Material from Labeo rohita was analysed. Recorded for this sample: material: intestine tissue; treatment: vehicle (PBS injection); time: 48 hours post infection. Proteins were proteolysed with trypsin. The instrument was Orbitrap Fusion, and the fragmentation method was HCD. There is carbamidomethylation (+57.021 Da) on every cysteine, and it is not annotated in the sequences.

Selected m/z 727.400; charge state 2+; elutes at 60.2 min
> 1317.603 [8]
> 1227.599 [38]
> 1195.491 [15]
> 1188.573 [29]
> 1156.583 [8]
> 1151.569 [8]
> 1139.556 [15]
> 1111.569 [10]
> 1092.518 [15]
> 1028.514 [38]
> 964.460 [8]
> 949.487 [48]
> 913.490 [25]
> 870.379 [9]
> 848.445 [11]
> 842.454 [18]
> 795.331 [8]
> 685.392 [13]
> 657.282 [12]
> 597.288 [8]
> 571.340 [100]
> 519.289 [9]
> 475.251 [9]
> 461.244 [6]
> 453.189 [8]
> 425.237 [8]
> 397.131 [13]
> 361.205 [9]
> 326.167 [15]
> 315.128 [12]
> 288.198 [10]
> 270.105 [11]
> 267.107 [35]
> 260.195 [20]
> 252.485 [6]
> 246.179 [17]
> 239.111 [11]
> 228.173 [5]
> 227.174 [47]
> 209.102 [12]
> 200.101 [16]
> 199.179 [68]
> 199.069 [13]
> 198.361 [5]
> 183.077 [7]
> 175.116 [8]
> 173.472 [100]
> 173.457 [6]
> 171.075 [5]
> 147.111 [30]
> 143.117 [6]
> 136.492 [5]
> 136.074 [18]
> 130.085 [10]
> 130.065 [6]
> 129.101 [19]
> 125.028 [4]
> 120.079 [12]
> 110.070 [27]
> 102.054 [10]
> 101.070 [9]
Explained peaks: 101.07 is imm(Q) | 129.10 is y1-H2O | 130.09 is y1-NH3 | 147.11 is y1 | 199.18 is a2 | 227.17 is b2 | 246.18 is y2 | 315.13 is int(AQD) | 326.17 is int(PID) | 361.21 is y3 | 425.24 is int(VPID) | 571.34 is y5 | 842.45 is y8 | 913.49 is y9 | 1028.51 is y10 | 1139.56 is y11-NH3 | 1156.58 is y11 | 1227.60 is y12
Candidate: IIAQDADGVPIDVK (confidence 99%)
Modified residues: none
Calculated monoisotopic mass: 1452.7824 Da
Backbone bonds with an ion: 9 of 13
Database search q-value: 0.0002
Protein match: Filamin-B (H4Q32_023159, A0ABQ8M7X5)
Protein positions: 631-644
Protein's organism: Labeo rohita